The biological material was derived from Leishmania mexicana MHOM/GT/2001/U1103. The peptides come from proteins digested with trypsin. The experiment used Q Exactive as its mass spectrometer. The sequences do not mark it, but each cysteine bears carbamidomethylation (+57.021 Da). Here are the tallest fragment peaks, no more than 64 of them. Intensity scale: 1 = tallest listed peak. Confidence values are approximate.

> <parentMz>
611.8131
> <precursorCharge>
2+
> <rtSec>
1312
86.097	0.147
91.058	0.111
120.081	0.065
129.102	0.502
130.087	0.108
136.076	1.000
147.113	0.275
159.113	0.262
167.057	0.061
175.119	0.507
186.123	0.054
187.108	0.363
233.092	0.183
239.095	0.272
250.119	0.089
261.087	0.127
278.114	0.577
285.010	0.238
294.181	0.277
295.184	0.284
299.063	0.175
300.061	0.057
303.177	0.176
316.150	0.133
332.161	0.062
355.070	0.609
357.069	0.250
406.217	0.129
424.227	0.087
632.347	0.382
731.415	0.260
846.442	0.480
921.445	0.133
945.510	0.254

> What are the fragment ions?
175.12 y1+ +R | 632.35 y5+ | 731.42 y6+ +V | 846.44 y7+ +D | 945.51 y8+ +V | 278.11 b2+ +YN | 261.09 b2-NH3+ | 250.12 a2+ | 159.11 internal VS-CO | 187.11 internal VS | 136.08 imm Y

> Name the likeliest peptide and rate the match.
YNVDVSQNKR, very strong

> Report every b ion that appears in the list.
b2.

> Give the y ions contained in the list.
y1, y5, y6, y7 and y8.